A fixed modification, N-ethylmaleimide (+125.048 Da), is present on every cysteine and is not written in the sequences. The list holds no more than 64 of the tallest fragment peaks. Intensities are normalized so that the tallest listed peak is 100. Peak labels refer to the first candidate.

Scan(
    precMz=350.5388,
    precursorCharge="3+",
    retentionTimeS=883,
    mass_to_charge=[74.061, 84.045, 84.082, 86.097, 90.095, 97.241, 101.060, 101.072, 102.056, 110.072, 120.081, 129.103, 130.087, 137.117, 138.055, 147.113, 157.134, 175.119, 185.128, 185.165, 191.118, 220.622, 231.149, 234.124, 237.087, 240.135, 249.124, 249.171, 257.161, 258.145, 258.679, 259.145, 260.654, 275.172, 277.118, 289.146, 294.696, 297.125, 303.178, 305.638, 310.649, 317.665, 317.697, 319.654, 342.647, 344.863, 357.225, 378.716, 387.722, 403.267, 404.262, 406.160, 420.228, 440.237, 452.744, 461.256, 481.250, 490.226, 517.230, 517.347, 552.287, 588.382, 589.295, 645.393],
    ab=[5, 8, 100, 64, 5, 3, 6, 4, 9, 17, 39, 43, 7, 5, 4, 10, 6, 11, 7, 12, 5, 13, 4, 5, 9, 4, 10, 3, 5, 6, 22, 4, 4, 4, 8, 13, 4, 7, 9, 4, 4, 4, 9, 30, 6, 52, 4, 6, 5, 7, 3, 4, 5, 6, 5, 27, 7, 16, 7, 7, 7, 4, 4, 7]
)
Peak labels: y1 at 147.113, y1 2+ at 74.061, y2 at 275.172, y3 at 403.267, y4 2+ at 258.679, y5 at 645.393, y6 2+ at 387.722, y7 2+ at 461.256, y1-H2O at 129.103, y1-NH3 at 130.087, y2-H2O at 257.161, y2-NH3 at 258.145, y6-H2O 2+ at 378.716, y7-NH3 2+ at 452.744, b2-NH3 at 259.145, b4-NH3 at 517.230, parent-NH3 3+ at 344.863, int(FEE) at 406.160, immonium E-H2O at 84.045, immonium K-NH3 at 84.082, immonium L/I at 86.097, immonium Q at 101.072, immonium E at 102.056, immonium F at 120.081
Candidate: KFEELKQK [high, 99%]
PTMs: none
Elemental formula: C48H80N12O14
Error: +2.7 ppm
Bond coverage: 7 of 7
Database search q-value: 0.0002
Source protein: Polyadenylate-binding protein (pAbp, P21187)
Species: Drosophila melanogaster
Measured neutral mass: 1048.595 Da

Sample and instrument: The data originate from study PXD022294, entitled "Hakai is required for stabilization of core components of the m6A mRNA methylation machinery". The sample was obtained from Drosophila melanogaster. The sample: strain: S2R+; material: cells; silac mix: Hakai knockdown (heavy) vs lacZ control knockdown (light), forward. Enzymatic digestion was performed using trypsin. Which instrument and fragmentation? Q Exactive Plus and HCD.